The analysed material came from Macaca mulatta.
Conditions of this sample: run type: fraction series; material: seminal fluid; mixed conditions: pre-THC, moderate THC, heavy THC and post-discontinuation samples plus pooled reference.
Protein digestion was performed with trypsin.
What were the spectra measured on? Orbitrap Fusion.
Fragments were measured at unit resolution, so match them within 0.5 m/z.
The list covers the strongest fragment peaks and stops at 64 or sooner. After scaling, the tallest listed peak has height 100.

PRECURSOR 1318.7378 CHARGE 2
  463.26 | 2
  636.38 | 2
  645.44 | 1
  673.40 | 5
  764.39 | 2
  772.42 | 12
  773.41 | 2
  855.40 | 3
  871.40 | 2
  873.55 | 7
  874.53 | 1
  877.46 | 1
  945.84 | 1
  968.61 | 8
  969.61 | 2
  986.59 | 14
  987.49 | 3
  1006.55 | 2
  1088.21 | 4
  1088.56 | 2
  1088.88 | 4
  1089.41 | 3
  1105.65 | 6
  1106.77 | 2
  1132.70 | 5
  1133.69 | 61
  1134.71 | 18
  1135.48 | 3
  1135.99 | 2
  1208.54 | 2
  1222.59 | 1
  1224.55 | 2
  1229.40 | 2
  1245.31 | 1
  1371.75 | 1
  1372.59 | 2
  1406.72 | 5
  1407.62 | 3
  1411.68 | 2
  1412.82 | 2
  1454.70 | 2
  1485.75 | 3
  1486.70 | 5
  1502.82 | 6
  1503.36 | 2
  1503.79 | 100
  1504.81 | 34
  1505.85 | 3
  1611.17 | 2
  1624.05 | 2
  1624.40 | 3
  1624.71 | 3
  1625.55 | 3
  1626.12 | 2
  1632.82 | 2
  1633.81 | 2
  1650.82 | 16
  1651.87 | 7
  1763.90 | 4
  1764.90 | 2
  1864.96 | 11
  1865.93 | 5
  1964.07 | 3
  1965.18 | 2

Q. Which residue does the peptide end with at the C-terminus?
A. Lysine, written K.

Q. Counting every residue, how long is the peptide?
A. Residue count: 19.

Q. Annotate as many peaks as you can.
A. 636.38 [y_3 +ANK(tmtpro)] | 764.39 [y_4 +Q] | 1006.55 [y_6 +EL] | 1222.59 [y_8 +SE] | 1406.72 [y_10 +PS] | 1503.79 [y_11 +P] | 1650.82 [y_12 +F] | 1763.90 [y_13 +L] | 1864.96 [y_14 +T] | 1964.07 [y_15 +V] | 463.26 [b_2 +(tmtpro)-AS] | 673.40 [b_4 +PL] | 772.42 [b_5 +V] | 873.55 [b_6 +T] | 986.59 [b_7 +L] | 1133.69 [b_8 +F] | 1485.75 [y_11-H2O] | 1486.70 [y_11-NH3] | 1632.82 [y_12-H2O] | 855.40 [b_6-H2O] | 968.61 [b_7-H2O] | 1105.65 [a_8] | 773.41 [b_5 M+1] | 874.53 [b_6 M+1] | 969.61 [b_7-H2O M+1] | 987.49 [b_7 M+1] | 1134.71 [b_8 M+1] | 1407.62 [y_10 M+1] | 1504.81 [y_11 M+1] | 1651.87 [y_12 M+1] | 1764.90 [y_13 M+1] | 1865.93 [y_14 M+1] | 1965.18 [y_15 M+1]

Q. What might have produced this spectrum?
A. (tmtpro)-ASPLVTLFPPSSEELQANK(tmtpro) (99%)